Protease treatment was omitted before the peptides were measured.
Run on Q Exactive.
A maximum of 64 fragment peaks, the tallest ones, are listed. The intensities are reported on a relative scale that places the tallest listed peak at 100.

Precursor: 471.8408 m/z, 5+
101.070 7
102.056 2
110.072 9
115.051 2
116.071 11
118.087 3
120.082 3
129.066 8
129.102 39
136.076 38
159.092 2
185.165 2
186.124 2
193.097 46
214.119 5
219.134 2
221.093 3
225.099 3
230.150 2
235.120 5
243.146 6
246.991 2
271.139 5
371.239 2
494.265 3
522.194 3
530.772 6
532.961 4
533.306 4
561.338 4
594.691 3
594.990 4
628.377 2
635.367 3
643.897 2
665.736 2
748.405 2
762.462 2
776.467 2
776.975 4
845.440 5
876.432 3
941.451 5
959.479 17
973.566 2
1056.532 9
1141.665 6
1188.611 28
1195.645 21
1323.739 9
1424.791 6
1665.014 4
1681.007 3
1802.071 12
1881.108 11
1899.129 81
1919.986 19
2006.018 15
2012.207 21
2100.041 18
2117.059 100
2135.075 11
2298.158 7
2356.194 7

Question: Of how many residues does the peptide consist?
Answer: Length: 22 residues.

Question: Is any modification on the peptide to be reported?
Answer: Negative.

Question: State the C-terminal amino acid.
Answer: Valine, written V.

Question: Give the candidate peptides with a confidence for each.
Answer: GYQSHADTATKSGSTTKNRFVV (prob. 0.99)

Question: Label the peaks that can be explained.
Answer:
101.070,immonium Q
110.072,immonium H
118.087,y1
120.082,immonium F
136.076,immonium Y
193.097,a2
221.093,b2
225.099,int. SH
230.150,int. TK
243.146,int. KN
532.961,y15^3+
594.990,y17^3+
748.405,y14^2+
762.462,y6
1195.645,y11
1323.739,y12
1424.791,y13
1919.986,y18
2117.059,y20-H2O
2135.075,y20
2298.158,y21

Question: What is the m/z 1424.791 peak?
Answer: Assignment for m/z 1424.791: y13, i.e. the last 13 residues (TKSGSTTKNRFVV), charge 1+.

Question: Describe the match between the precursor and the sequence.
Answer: The m/z calculates to 471.8396, so the error is +2.6 ppm.